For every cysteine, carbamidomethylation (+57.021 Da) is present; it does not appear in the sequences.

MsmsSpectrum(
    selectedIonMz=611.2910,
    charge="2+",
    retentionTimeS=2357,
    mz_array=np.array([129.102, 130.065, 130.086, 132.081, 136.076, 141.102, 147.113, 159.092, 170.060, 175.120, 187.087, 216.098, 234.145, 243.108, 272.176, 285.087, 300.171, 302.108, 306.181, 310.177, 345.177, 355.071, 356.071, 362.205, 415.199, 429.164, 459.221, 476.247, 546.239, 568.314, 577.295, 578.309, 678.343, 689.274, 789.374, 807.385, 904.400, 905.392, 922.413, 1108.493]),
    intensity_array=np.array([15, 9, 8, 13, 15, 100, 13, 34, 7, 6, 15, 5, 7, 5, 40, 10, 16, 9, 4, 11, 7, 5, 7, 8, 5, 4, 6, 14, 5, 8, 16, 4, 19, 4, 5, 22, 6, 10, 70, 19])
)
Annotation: y1-H2O 129.102, y1-NH3 130.086, y1 147.113, imm. W 159.092, int TN 216.098, y2 234.145, int NQ 243.108, a2 272.176, b2 300.171, y3-NH3 345.177, y3 362.205, b3 415.199, y4-NH3 459.221, y4 476.247, y9-NH3^2 546.239, y5 577.295, y6 678.343, y7-H2O 789.374, y7 807.385, y8-H2O 904.400, y8-NH3 905.392, y8 922.413, y9 1108.493
Possible peptides:
  IWDETTNQSK (99%)
Mods: none; Molecular formula: C52H80N14O20; Calculated monoisotopic mass: 1220.5673 Da; Explained intensity: 61%; Bond coverage: 9 of 9; Neutral mass: 1220.567 Da; Order not fixed by the main ion series: none

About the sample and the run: Species of origin: Bombyx mori. Conditions of this sample: material: whole animal; time: egg, freshly laid (white); stage: egg. The peptides result from digestion with trypsin. Spectra were acquired by HCD fragmentation; the instrument was Orbitrap Exploris 480.